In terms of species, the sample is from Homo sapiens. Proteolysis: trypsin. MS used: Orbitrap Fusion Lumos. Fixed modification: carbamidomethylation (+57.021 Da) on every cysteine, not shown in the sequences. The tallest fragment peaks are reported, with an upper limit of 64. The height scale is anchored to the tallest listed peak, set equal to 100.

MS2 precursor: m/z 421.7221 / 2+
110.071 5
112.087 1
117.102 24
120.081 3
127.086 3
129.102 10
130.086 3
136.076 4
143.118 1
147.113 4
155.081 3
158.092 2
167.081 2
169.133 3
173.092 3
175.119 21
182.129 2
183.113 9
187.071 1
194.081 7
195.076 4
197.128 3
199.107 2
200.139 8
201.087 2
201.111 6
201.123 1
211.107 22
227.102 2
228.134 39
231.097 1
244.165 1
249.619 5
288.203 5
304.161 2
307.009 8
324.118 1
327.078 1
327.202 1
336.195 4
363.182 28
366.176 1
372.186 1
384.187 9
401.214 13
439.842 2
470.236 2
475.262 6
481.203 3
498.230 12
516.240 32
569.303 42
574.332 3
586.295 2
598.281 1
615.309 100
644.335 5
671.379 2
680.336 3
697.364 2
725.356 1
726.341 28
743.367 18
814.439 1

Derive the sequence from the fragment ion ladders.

The 2+ precursor at m/z 421.7221 corresponds to a neutral mass of 841.430 Da.

y ladder (C-terminus first), start = water + proton (19.018):
y1 175.119: +156.101 = R
y2 304.161: +129.042 = E
y3 401.214: +97.053 = P
y4 516.240: +115.026 = perhaps D
y5 615.309: +99.069 = V
y6 743.367: +128.058 = Q
Intact peptide (MH+) less the final y ion: 99.07 = V

We read the b series from the N-terminus, starting from a proton (1.007):
b2 228.134: +227.127 = possibly A + R, or L/I + N, or Q + V (order not shown)
b3 327.202: +99.068 = V

Combined: VQV<115.026>PER. These steps give only the mass of each gap.

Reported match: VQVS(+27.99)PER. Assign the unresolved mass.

115.026: S(+27.99), 115.027 by calculation
Its calculated mass is 841.429 Da, and the precursor gives 841.430.

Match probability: 90%
Fragment ions: 175.119: y1+; 304.161: y2+; 401.214: y3+; 516.240: y4+; 615.309: y5+; 743.367: y6+; 372.186: y6++; 228.134: b2+; 327.202: b3+; 158.092: y1-NH3+; 384.187: y3-NH3+; 498.230: y4-H2O+; 249.619: y4-H2O++; 598.281: y5-NH3+; 725.356: y6-H2O+; 726.341: y6-NH3+; 363.182: y6-H2O++; 211.107: b2-NH3+; 200.139: a2+; 199.107: internal-PE-CO; 227.102: internal-PE; 112.087: imm R-NH3